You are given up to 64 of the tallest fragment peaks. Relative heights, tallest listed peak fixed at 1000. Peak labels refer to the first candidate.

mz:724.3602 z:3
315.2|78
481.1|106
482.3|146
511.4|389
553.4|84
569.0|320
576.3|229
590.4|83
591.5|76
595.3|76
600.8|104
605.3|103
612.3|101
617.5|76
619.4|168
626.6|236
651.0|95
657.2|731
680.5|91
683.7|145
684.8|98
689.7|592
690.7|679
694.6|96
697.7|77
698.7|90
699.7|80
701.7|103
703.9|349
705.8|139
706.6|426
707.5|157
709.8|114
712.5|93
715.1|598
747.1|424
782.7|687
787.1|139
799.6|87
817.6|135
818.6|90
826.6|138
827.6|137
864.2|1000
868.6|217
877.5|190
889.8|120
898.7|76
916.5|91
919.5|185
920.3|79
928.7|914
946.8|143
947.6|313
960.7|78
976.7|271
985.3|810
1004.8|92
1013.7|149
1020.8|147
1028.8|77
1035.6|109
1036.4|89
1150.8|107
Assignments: 511.4 = y8^2, 569.0 = y9^2 +D, 626.6 = y10^2 +D, 690.7 = y11^2 +K, 747.1 = y12^2 +L, 782.7 = y13^2 +A, 864.2 = y14^2 +Y, 928.7 = y15^2 +E, 985.3 = y16^2 +I, 657.2 = y16^3, 595.3 = b15^3, 916.5 = y7-18, 617.5 = y10-18^2, 619.4 = b11^2 or y15^3, 1035.6 = b9 or y17^2
Peptide matches:
1. TTIEYALKDDSMREELTR: firm, 99%
Theoretical neutral mass: 2170.0576 Da; Share of listed intensity explained: 47%; Cleavages seen: 10 of 17; Protein: UTP--glucose-1-phosphate uridylyltransferase (gtaB, Q99RD4); Species: Staphylococcus aureus; Neutral mass: 2170.059 Da; Residues the ladder does not order: S11-E15, L16-R18

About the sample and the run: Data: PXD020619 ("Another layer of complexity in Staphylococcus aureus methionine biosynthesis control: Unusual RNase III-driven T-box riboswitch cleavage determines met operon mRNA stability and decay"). The analysed material came from Staphylococcus aureus subsp. aureus str. Newman. The study examines how a T-box riboswitch and RNase III/RNase J-mediated RNA decay control the methionine biosynthesis operon metICFE-mdh in Staphylococcus aureus. For proteomics, bacteria grown in chemically defined medium without methionine were given methionine and sampled over time, both for label-free protein quantification and for protein half-life determination by a SILAC-style heavy/light arginine and lysine medium switch. Peptides were produced with trypsin as the protease. Precursor fragmentation: CID. Fragment masses are of low resolution, good to about 0.5 m/z.